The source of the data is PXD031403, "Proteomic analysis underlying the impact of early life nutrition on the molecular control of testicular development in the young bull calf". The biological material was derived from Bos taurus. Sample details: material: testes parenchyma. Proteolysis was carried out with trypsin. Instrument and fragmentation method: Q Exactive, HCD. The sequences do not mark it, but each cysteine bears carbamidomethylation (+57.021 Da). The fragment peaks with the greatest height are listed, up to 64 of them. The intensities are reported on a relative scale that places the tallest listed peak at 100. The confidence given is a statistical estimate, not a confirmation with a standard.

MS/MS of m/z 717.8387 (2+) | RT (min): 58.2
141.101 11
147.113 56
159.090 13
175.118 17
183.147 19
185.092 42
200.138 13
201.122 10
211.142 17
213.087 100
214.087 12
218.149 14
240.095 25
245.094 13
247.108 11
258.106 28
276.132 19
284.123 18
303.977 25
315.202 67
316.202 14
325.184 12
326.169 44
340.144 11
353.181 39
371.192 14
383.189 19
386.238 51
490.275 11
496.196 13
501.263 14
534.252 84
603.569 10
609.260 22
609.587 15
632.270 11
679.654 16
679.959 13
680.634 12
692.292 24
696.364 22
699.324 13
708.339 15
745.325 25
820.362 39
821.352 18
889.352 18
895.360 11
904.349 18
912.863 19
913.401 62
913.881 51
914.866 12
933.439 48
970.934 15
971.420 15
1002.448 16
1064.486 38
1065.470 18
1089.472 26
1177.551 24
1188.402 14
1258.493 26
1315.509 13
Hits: {"EQIMLQMEQER": 0.99}
PTMs: none
Elemental formula: C58H99N17O21S2
Monoisotopic mass: 1433.6643 Da
Error: -1.0 ppm
Intensity explained: 19%
Backbone bonds with an ion: 6 of 10
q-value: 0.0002
Protein match: MAP7 domain containing 2 (MAP7D2, A0AAA9SFZ5)
Position in protein: 560-570
Species: Bos taurus
Observed mass: 1433.663 Da
Marked peaks: y7 = 933.439, y6 = 820.362, b3-H2O = 353.181, y8 = 1064.486, b2 = 258.106, b2-H2O = 240.095, y9 = 1177.551, y5 = 692.292, y1 = 175.118, b3 = 371.192